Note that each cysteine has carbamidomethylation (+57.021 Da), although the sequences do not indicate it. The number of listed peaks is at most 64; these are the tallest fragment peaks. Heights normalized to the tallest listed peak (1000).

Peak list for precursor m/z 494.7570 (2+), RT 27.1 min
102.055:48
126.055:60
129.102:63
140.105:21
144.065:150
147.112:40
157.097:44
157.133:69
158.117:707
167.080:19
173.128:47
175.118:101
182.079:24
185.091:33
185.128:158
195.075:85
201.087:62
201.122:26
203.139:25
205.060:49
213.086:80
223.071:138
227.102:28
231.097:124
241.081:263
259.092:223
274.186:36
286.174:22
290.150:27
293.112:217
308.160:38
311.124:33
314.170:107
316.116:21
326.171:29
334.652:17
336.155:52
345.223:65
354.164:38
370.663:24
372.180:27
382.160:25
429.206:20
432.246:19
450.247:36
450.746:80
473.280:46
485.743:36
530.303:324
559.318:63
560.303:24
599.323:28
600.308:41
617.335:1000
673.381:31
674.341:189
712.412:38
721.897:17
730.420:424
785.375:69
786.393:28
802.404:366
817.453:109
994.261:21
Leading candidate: [Acetyl]-ESLSGQAVR
Confidence in the match: secure
Modified residues: acetylation on the N-terminus
Monoisotopic mass: 987.4985 Da
Precursor error: +0.9 ppm
Explained intensity: 49%
Neutral mass: 987.499 Da
Assigned peaks: imm. E at 102.055, a1 at 144.065, internal-SL-CO at 173.128, y1 at 175.118, internal-SL at 201.122, a2 at 231.097, b2-H2O at 241.081, b2 at 259.092, y2 at 274.186, y3 at 345.223, b3-H2O at 354.164, b3 at 372.180, y4 at 473.280, y5 at 530.303, y6-H2O at 599.323, y6-NH3 at 600.308, y6 at 617.335, y7-H2O at 712.412, y7 at 730.420, y8 at 817.453

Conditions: The material is from Homo sapiens. The proteins had been digested by trypsin. The technique used to fragment the peptides was HCD.